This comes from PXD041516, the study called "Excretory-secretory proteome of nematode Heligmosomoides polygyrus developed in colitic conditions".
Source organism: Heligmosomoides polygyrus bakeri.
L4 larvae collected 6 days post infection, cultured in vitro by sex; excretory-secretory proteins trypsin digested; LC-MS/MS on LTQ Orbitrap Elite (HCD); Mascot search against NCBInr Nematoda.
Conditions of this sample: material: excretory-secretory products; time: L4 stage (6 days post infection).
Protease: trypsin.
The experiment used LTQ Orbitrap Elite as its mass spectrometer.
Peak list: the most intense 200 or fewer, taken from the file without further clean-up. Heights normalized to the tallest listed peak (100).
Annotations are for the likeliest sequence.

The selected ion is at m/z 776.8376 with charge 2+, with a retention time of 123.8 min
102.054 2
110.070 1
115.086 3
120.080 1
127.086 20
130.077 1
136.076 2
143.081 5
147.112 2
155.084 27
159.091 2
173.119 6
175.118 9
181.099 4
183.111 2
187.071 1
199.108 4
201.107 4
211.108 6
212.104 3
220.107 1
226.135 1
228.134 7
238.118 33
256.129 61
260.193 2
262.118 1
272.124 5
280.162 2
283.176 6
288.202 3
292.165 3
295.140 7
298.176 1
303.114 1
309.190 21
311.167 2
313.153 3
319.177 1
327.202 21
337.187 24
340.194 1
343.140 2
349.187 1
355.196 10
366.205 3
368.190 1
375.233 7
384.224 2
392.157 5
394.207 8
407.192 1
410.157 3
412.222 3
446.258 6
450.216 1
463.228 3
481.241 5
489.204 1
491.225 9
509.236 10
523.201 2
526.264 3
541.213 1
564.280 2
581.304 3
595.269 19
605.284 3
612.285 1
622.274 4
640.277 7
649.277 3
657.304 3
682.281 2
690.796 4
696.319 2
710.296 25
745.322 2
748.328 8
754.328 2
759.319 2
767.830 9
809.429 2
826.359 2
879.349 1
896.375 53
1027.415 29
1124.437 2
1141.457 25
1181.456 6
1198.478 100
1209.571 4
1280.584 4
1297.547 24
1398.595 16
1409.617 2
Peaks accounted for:
a2 127.09
W immonium 159.09
y1 175.12
int(PT-H2O) 181.10
int(PT) 199.11
a3 228.13
b3-H2O 238.12
b3 256.13
y2 288.20
int(PTV) 298.18
int(GNM) 303.11
a4 327.20
b4-H2O 337.19
b4 355.20
y3 375.23
a5 384.22
b5-H2O 394.21
b5 412.22
b6-NH3 509.24
b6 526.26
y5 595.27
b7-NH3 640.28
y11^2 649.28
b7 657.30
y12-H2O^2 690.80
y6 710.30
y13^2 748.33
precursor-H2O^2 767.83
b8-NH3 826.36
y7-NH3 879.35
y7 896.38
y8 1027.42
y9-NH3 1124.44
y9 1141.46
y10-NH3 1181.46
y10 1198.48
y11 1297.55
y12 1398.60
Best candidate: GPTVGNMWDC[Methylthio]ASLR 99%
Modifications: methylthio (MMTS) blocking on C10; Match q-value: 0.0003; Precursor neutral mass: 1551.661 Da; Order taken from the database: C10-A11